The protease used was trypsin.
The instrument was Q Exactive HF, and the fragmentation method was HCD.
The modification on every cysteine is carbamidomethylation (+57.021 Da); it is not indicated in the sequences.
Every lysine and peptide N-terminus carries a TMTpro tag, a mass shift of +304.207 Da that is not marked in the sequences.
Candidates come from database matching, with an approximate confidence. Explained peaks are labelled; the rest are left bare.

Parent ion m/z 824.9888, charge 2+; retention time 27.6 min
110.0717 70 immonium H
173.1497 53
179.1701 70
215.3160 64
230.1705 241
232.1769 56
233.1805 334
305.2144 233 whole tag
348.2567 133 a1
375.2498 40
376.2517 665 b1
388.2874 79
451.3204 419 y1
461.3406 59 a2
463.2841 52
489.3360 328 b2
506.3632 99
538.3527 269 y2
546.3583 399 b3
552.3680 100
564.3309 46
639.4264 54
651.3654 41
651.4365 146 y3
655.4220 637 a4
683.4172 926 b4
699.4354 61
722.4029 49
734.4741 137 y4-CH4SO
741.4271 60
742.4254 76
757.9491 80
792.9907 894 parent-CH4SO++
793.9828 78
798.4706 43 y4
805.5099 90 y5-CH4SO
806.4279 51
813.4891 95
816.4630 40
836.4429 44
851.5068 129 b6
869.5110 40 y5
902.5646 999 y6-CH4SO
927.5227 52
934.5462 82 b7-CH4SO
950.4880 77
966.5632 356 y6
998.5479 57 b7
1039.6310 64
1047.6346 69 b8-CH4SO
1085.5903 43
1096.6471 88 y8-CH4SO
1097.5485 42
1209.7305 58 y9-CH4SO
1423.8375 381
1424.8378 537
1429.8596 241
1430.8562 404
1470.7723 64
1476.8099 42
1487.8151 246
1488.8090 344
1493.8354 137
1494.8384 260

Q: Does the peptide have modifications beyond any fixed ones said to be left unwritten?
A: Yes, oxidation on M7.

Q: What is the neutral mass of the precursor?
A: Result 1647.963 Da; calc: (m/z − 1.00728) × 2.

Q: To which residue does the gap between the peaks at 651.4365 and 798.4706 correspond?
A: Difference 147.0341, in line with methionine (M) with oxidation (residue mass 147.0354).

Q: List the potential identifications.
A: ALGHPAM(ox)LSK - secure, 99%